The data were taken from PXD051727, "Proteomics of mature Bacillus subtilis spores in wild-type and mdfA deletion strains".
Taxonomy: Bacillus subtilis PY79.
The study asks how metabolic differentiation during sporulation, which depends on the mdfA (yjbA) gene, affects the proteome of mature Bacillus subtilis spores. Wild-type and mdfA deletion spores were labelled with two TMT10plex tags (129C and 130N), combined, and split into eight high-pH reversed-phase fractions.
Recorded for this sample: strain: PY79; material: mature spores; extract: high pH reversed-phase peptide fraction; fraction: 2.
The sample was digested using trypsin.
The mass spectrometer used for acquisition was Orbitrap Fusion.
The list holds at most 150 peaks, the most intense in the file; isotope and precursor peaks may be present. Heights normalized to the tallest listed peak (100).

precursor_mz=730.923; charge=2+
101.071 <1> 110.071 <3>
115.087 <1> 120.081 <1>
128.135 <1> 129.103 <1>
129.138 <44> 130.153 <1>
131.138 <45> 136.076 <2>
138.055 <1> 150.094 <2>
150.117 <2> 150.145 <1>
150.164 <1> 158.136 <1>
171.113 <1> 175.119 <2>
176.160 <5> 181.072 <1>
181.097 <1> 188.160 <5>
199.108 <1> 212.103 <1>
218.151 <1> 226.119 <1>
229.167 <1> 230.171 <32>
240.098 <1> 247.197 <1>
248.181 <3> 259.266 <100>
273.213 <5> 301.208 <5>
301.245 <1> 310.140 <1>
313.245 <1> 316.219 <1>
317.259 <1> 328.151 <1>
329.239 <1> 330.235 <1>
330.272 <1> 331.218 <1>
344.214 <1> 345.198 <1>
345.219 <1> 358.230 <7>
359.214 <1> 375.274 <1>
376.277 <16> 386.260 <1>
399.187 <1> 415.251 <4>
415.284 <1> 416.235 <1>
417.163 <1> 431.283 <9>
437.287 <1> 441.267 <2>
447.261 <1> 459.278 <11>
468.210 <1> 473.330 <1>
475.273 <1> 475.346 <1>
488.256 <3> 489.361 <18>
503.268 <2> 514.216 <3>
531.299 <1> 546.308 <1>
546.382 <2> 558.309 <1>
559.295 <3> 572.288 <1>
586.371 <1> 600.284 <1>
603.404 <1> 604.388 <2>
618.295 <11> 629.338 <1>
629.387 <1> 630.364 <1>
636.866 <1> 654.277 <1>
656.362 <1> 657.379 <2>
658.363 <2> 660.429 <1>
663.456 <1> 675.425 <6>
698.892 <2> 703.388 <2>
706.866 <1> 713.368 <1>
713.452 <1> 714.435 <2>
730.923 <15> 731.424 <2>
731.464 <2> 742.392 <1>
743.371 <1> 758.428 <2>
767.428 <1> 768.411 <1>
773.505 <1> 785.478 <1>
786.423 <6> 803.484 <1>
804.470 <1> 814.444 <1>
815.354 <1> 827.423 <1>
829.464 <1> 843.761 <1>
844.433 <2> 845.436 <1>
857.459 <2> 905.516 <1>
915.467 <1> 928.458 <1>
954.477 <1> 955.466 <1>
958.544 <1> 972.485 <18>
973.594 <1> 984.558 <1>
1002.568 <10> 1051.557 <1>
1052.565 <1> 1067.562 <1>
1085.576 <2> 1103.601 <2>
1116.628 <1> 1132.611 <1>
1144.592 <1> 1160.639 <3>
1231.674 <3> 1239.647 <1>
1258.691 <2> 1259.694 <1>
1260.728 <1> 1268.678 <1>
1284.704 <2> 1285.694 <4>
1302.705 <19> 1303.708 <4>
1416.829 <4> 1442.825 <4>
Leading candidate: [TMT6plex]-EEAVQEGIK[TMT6plex] (0.99)
Modifications: a TMT 6/10/11-plex tag on the N-terminus and a TMT 6/10/11-plex tag on K9; Theoretical neutral mass: 1459.8288 Da; Bonds covered: 8 of 8; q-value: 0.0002; Neutral mass: 1459.831 Da
Labelled peaks: 376.277 is y1 +K[TMT6plex], 489.361 is y2 +I, 546.382 is y3 +G, 675.425 is y4 +E, 803.484 is y5 +Q, 973.594 is y7 +AV, 359.214 is b1 +[TMT6plex]-E, 488.256 is b2 +E, 559.295 is b3 +A, 658.363 is b4 +V, 786.423 is b5 +Q, 915.467 is b6 +E, 972.485 is b7 +G, 1085.576 is b8 +I, 785.478 is y5-H2O, 768.411 is b5-H2O, 954.477 is b7-H2O, 955.466 is b7-NH3, 1067.562 is b8-H2O, 331.218 is a1, 531.299 is a3, 630.364 is a4, 758.428 is a5, 730.923 is prec++, 101.071 is imm(Q), 230.171 is intact tag, 128.135 is tag reporter, 129.138 is tag reporter, 131.138 is tag reporter, 731.424 is prec++ 13C